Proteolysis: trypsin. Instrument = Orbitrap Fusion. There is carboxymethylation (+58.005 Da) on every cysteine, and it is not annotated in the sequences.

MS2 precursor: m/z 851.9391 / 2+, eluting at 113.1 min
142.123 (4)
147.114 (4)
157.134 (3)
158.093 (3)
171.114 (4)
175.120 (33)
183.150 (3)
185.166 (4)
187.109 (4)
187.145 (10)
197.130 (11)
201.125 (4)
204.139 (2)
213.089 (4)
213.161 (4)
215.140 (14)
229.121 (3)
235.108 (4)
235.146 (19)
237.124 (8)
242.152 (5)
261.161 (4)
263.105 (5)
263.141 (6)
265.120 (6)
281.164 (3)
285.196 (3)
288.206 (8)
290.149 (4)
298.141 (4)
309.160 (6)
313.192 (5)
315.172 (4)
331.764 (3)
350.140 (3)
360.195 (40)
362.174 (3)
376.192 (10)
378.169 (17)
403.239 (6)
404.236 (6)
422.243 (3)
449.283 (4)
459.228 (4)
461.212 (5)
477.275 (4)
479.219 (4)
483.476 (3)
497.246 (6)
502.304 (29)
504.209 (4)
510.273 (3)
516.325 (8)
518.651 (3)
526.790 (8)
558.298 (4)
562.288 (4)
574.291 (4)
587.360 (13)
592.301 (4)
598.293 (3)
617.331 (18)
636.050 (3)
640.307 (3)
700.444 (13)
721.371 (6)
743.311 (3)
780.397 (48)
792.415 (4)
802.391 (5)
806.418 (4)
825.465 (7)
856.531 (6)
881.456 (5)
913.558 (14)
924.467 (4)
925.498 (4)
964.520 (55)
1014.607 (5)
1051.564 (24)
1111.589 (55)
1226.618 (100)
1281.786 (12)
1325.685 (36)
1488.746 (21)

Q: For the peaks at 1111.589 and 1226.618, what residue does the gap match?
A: With a residue mass of 115.027, aspartate (D) matches the gap of 115.029.

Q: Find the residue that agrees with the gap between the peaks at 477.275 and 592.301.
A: Subtraction gives 115.026, which matches the residue mass of aspartate (D) (115.027).

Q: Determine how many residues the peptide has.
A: Residues: 14.

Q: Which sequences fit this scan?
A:
1) LTYVDFLAYDVLDR	almost certain

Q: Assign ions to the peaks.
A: y_1-NH3 158.09, y_1 175.12, int(VL-CO) 185.17, a_2 187.15, b_2-H2O 197.13, int(LD-CO) 201.13, int(VL) 213.16, b_2 215.14, int(LD) 229.12, int(AY) 235.11, int(YV-CO) 235.15, int(TY-CO) 237.12, int(FL) 261.16, int(DF) 263.11, int(YV) 263.14, int(TY) 265.12, y_2 290.15, int(AYD) 350.14, b_3-H2O 360.20, int(VDF) 362.17, int(DFL) 376.19, int(YVD) 378.17, a_4 449.28, b_4 477.28, int(TYVD) 479.22, y_4 502.30, b_5-H2O 574.29, b_5 592.30, y_5 617.33, y_6 780.40, y_8 964.52, y_9 1111.59, y_10 1226.62, y_11 1325.69, y_12 1488.75